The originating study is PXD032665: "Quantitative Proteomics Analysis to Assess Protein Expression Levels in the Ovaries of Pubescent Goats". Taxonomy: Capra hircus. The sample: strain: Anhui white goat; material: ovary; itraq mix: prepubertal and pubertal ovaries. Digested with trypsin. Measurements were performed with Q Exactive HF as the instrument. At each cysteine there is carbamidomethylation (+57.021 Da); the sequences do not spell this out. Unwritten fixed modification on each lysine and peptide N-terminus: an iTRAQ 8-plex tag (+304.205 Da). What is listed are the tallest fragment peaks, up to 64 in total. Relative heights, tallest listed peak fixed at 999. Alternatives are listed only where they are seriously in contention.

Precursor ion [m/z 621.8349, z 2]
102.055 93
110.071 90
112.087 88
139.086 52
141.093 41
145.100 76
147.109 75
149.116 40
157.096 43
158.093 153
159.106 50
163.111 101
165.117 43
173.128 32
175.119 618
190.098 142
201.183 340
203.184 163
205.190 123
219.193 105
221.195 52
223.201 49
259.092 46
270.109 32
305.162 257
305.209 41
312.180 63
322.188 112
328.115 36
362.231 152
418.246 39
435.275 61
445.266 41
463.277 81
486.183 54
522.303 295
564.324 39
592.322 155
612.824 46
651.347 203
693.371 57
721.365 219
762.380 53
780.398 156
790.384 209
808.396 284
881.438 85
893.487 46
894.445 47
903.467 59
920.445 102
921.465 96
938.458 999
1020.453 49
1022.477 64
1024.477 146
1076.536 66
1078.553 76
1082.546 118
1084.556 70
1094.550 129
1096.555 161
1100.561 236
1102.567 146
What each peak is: 175.12 -> y1 +R; 322.19 -> y2 +F; 435.28 -> y3 +I; 522.30 -> y4 +S; 651.35 -> y5 +E; 780.40 -> y6 +E; 881.44 -> y7 +T; 362.23 -> b1 +G; 463.28 -> b2 +T; 592.32 -> b3 +E; 721.37 -> b4 +E; 808.40 -> b5 +S; 921.47 -> b6 +I; 158.09 -> y1-17; 305.16 -> y2-17; 418.25 -> y3-17; 762.38 -> y6-18; 445.27 -> b2-18; 790.38 -> b5-18; 903.47 -> b6-18; 564.32 -> a3; 693.37 -> a4; 893.49 -> a6; 612.82 -> prec-18^2+; 259.09 -> EE internal; 102.06 -> E immonium; 112.09 -> R-17 immonium
Proposed peptides: {"GTEESIFR": "99%"}
Formula: C47[13C]7H87N14[15N]O18
Explained intensity: 47%
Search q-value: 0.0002
Observed mass: 1241.655 Da
Stretches of unproven order: none